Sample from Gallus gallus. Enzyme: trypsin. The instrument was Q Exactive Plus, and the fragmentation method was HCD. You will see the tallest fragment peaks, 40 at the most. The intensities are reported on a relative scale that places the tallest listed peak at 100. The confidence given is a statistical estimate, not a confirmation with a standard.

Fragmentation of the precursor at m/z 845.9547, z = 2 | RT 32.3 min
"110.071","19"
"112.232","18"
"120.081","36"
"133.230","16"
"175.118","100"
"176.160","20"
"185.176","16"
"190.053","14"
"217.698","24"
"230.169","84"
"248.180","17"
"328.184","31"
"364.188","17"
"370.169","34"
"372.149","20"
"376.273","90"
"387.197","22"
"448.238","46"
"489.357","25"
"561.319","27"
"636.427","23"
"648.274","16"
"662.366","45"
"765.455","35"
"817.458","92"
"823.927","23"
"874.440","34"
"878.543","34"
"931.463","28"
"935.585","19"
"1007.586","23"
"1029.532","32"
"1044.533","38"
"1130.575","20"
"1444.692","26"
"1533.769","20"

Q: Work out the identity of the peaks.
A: y1 (175.118), y3 (387.197), y7 (817.458), y9 (1029.532), y10 (1130.575), b1 (448.238), b2 (561.319), b3 (662.366), b5 (874.440), b6 (931.463), y3-NH3 (370.169), Imm-F (120.081), whole tag (230.169)

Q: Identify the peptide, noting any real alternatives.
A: (tmt)-W(diox)LTPDGLIFPDR (high)